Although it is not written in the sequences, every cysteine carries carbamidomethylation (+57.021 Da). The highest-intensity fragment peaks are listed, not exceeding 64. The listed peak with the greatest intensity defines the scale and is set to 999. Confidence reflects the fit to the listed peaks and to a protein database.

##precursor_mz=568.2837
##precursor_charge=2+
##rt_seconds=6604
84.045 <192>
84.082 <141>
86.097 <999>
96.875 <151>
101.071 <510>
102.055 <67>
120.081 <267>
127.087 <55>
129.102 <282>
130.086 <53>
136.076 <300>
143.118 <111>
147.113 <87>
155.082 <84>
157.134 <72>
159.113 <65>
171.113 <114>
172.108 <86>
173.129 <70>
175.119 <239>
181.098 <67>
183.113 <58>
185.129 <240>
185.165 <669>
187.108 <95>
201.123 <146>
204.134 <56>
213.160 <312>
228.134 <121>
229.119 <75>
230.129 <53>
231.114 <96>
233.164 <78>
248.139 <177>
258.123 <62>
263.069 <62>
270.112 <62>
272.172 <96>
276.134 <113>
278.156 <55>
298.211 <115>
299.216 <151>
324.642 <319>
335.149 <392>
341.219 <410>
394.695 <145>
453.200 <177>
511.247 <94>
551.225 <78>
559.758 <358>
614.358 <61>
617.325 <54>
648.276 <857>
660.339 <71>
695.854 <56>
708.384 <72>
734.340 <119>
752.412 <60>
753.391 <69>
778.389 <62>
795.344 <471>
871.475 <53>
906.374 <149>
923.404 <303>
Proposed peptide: LVQFPTDCR
Probability correct: 0.99
Mods: only the fixed ones | Formula: C49H78N14O15S | Monoisotopic mass: 1134.5492 Da | Share of listed intensity explained: 60% | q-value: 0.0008 | Precursor neutral mass: 1134.553 Da | Order not fixed by the main ion series: L1-V2, T6-D7
Peak annotations: 86.097 -> immonium L/I; 648.276 -> y5; 185.165 -> a2; 101.071 -> immonium Q; 795.344 -> y6; 341.219 -> b3; 335.149 -> y2; 324.642 -> y5^2; 213.160 -> b2; 923.404 -> y7; 120.081 -> immonium F; 175.119 -> y1; 84.045 -> immonium Q-17; 453.200 -> y7-18^2; 248.139 -> int. QF-28; 906.374 -> y7-17; 228.134 -> int. VQ; 276.134 -> int. QF; 551.225 -> y4

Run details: Recorded for this sample: organism: Synechococcus; treatment: cyanophage infection. Digestion protease: trypsin. MS instrument: Q Exactive | fragmentation: HCD.